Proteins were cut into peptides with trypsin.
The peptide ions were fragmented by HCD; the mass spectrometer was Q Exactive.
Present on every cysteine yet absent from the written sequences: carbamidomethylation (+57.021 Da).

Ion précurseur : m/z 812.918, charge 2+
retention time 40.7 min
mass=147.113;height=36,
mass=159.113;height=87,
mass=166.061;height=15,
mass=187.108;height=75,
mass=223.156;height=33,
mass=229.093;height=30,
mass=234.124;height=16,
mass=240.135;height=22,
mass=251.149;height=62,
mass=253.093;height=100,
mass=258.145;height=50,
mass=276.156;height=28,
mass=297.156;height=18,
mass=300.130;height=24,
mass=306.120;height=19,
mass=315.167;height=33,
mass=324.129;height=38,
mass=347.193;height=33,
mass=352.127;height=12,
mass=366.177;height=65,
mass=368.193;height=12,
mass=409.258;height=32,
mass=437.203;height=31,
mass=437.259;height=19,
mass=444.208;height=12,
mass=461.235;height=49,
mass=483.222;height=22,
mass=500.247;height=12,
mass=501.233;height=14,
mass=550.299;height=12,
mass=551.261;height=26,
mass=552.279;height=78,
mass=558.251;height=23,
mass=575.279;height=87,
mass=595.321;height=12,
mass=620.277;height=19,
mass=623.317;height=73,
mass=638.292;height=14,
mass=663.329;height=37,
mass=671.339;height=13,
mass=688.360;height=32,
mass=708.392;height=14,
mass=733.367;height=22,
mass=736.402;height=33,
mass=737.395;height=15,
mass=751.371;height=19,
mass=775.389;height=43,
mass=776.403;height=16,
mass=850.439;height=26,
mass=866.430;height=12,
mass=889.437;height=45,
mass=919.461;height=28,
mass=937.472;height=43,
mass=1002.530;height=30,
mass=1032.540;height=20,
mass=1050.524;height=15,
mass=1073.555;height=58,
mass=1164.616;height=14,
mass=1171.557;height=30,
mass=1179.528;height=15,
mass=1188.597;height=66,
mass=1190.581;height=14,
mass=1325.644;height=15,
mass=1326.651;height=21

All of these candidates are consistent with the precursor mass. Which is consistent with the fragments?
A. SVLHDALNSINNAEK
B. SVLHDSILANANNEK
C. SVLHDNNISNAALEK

Answer: A
Matched b and y fragment ions: 21 for A, 10 for B and 9 for C.

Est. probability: 0.99
Peak labels:
y1: 147.113
a2: 159.113
b2: 187.108
internal LH-CO: 223.156
internal NN: 229.093
internal LH: 251.149
internal HD: 253.093
y2-H2O: 258.145
y2: 276.156
internal LNS-H2O: 297.156
internal NNA: 300.130
internal LNS: 315.167
internal HDA: 324.129
y3: 347.193
internal LHD: 366.177
a4: 409.258
b4: 437.259
y4-NH3: 444.208
y4: 461.235
b5: 552.279
y5-NH3: 558.251
y5: 575.279
a6: 595.321
b6: 623.317
y12 2+: 663.329
y6-NH3: 671.339
y6: 688.360
b7: 736.402
y7: 775.389
b8: 850.439
y8: 889.437
b9-H2O: 919.461
b9: 937.472
y9: 1002.530
b10-H2O: 1032.540
y10: 1073.555
b11: 1164.616
y11-NH3: 1171.557
y11: 1188.597
y12: 1325.644
y12 isotope: 1326.651